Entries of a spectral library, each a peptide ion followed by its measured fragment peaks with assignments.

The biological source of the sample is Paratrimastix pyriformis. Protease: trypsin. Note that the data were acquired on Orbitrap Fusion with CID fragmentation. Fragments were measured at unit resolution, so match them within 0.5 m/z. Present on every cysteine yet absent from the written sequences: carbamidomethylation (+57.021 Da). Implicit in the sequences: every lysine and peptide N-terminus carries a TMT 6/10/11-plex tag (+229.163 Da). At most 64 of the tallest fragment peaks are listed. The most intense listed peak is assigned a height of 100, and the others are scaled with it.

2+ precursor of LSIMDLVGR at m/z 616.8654
mz:215.19; abundance:4; id:y2-NH3 | mz:230.23; abundance:11 | mz:247.21; abundance:3 | mz:314.30; abundance:3; id:y3-NH3 | mz:315.32; abundance:7; id:a1
mz:343.27; abundance:10; id:b1 | mz:376.26; abundance:2 | mz:409.28; abundance:3 | mz:430.30; abundance:5; id:b2 | mz:433.45; abundance:2
mz:442.21; abundance:2 | mz:444.27; abundance:92; id:y4 | mz:445.35; abundance:5; id:y4 isotope | mz:451.96; abundance:2 | mz:515.43; abundance:2; id:a3
mz:517.08; abundance:3 | mz:518.39; abundance:2 | mz:522.69; abundance:2 | mz:525.37; abundance:3; id:b3-H2O | mz:542.40; abundance:3; id:y5-NH3
mz:543.44; abundance:11; id:b3 | mz:559.45; abundance:4; id:y5 | mz:561.28; abundance:2 | mz:570.24; abundance:2 | mz:594.71; abundance:2
mz:595.65; abundance:3 | mz:596.38; abundance:2 | mz:599.45; abundance:2 | mz:601.68; abundance:3 | mz:602.42; abundance:2
mz:604.06; abundance:2 | mz:605.32; abundance:6 | mz:606.17; abundance:4 | mz:607.88; abundance:23; id:p-H2O^2+ | mz:637.81; abundance:2
mz:646.18; abundance:2 | mz:653.23; abundance:2 | mz:663.22; abundance:2 | mz:667.92; abundance:2 | mz:674.40; abundance:6; id:b4
mz:676.13; abundance:2 | mz:680.10; abundance:2 | mz:690.30; abundance:7; id:y6 | mz:691.22; abundance:2; id:y6 isotope | mz:692.05; abundance:2
mz:703.48; abundance:2 | mz:788.68; abundance:5 | mz:789.41; abundance:100; id:b5 | mz:790.46; abundance:4; id:b5 isotope | mz:791.33; abundance:5
mz:803.43; abundance:3; id:y7 | mz:872.53; abundance:2; id:y8-H2O | mz:890.51; abundance:26; id:y8 | mz:891.79; abundance:3 | mz:902.65; abundance:17; id:b6
mz:1001.70; abundance:13; id:b7 | mz:1003.64; abundance:6 | mz:1058.67; abundance:6; id:b8 | mz:1060.70; abundance:2 | mz:1074.66; abundance:4
mz:1075.68; abundance:6 | mz:1076.69; abundance:9 | mz:1077.65; abundance:18 | mz:1078.66; abundance:9
Probability: 0.99